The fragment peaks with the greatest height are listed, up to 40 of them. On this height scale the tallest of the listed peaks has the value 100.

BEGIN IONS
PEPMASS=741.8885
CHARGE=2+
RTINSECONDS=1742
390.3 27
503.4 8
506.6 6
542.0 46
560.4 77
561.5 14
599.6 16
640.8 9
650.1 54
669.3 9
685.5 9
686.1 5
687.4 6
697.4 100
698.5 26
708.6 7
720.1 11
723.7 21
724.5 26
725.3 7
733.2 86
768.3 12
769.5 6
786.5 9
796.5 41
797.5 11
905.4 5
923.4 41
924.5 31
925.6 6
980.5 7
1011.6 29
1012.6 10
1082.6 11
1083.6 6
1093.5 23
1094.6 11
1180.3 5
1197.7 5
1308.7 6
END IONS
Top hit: LATDASQVHGISGAR
Probability: 99%
Other contenders: n/a
Modified residues: none | Calculated mass: 1481.7587 Da | Error: +2.6 ppm | Explained intensity: 88% | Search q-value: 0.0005 | Neutral mass: 1481.762 Da
Ion assignments: 390.3 y4, 503.4 y5, 560.4 y6, 697.4 y7, 796.5 y8, 924.5 y9, 1011.6 y10, 506.6 y10++, 1082.6 y11, 542.0 y11++, 1197.7 y12, 599.6 y12++, 650.1 y13++, 685.5 y14++, 687.4 b7, 786.5 b8, 923.4 b9, 980.5 b10, 1093.5 b11, 1308.7 b14, 640.8 y13-H2O++, 669.3 b7-H2O, 905.4 b9-H2O, 733.2 parent-H2O++, 561.5 y6 iso1, 698.5 y7 iso1, 797.5 y8 iso1, 925.6 y9 iso1, 1012.6 y10 iso1, 1083.6 y11 iso1, 1094.6 b11 iso1

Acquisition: Source species: Magallana gigas. Sample conditions: material: gill mitochondria. Digestion: trypsin. Fragmented by CID. Fragment tolerance: 0.5 m/z.